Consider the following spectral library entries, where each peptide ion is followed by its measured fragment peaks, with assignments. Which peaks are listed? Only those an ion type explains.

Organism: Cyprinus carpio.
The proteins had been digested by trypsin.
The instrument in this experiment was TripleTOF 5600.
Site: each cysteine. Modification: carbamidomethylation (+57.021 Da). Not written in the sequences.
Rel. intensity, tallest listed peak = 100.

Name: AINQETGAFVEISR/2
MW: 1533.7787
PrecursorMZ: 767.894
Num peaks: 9
244.143 23 y2-H2O
262.149 23 y2
504.268 23 y4
556.268 15 b5
750.419 31 y6
878.490 46 y8
979.523 100 y9
1108.564 32 y10
1236.628 15 y11
ID confidence: secure

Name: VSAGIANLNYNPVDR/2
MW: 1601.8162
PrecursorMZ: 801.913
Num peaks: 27
136.075 3 imm Y
175.121 11 y1
197.128 5 internal PV
216.098 11 internal SAG
273.122 5 y2-NH3
315.171 20 b4
400.252 17 a5
428.246 6 b5
486.271 30 y4
499.283 5 b6
583.280 8 y5-NH3
596.302 11 b7-NH3
600.311 33 y5
726.411 5 b8
763.373 37 y6
860.397 6 y7-NH3
877.413 78 y7
986.502 5 b10-NH3
990.504 39 y8
1003.502 5 b10
1100.530 5 b11-NH3
1104.539 97 y9
1158.567 12 y10-NH3
1175.578 100 y10
1288.685 5 y11
1345.690 19 y12
1416.709 5 y13
ID confidence: secure

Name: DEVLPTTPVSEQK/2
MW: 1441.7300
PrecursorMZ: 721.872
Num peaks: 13
217.083 6 a2
245.075 54 b2
316.152 4 a3
344.142 31 b3
457.224 4 b4
491.243 8 y4
493.759 16 y9++
541.262 4 internal PVSEQ
687.373 37 y6
788.408 6 y7
986.513 100 y9
1082.574 4 y10-NH3
1099.603 19 y10
ID confidence: secure